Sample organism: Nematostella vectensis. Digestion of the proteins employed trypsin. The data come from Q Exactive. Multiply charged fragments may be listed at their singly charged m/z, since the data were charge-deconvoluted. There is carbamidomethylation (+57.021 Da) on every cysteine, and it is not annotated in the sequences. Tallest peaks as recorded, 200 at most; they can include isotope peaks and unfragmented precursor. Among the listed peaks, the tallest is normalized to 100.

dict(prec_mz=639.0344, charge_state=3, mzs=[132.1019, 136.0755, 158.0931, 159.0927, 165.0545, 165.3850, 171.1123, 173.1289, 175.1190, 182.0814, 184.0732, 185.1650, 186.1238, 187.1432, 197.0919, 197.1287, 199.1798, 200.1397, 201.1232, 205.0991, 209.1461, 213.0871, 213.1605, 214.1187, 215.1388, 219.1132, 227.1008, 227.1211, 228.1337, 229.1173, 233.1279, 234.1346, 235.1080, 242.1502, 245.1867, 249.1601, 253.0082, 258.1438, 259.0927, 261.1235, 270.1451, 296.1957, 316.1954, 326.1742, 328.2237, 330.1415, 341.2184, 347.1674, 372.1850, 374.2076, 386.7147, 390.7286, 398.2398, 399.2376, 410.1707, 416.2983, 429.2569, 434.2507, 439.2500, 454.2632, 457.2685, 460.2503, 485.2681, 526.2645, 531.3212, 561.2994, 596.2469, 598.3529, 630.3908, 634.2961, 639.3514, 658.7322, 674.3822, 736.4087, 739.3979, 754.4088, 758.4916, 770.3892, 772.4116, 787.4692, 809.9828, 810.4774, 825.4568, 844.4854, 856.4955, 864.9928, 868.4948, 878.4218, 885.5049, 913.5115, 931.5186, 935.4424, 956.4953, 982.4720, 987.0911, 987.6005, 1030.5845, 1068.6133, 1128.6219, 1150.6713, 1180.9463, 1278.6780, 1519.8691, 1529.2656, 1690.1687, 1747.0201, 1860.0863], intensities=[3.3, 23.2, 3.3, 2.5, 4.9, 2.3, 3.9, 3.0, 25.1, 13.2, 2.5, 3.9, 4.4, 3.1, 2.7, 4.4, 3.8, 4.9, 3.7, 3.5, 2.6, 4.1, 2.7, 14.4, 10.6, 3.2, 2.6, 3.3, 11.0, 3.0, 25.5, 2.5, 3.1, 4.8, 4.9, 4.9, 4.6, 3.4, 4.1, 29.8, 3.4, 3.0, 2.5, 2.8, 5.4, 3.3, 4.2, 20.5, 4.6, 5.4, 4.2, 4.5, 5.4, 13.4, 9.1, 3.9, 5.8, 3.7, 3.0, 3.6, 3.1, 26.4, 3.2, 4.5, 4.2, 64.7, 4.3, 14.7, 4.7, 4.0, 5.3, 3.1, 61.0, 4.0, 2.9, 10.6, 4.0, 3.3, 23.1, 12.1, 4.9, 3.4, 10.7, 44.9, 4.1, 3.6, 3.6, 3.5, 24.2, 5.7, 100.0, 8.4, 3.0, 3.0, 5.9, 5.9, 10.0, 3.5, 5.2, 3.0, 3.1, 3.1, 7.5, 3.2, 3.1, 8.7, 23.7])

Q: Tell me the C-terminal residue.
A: Arginine [R].

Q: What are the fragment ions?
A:
y1 +R	175.12
y3 +GD	347.17
y4 +I	460.25
y5 +T	561.30
y6 +L	674.38
y7 +L	787.47
y8 +G	844.49
y9 +S	931.52
y10 +V	1030.58
b4	372.19
b5 +L	485.27
b6 +I	598.35
b8 +SS	772.41
b8^2	386.71
b9 +L	885.50
b12 +VSG	1128.62
y1-NH3	158.09
y3-NH3	330.14
y9-H2O	913.51
b5-H2O^2	234.13
b8-H2O	754.41
b9-H2O^2	434.25
int GL	171.11
int IS-CO	173.13
int LV-CO	185.17
int GK	186.12
int LT-CO	187.14
int LT-H2O	197.13
int IS	201.12
int LV	213.16
int LT	215.14
int DL	229.12
int SGL	258.14
int LLT	328.22

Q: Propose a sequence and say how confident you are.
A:
- AGKDLISSLVSGLLTIGDR | 99%

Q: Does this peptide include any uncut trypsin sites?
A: 1, namely after K3.

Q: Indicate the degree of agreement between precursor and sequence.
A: Computed m/z 639.0335, giving +1.4 ppm error.

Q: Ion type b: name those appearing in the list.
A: b4, b5, b6, b8, b9 and b12.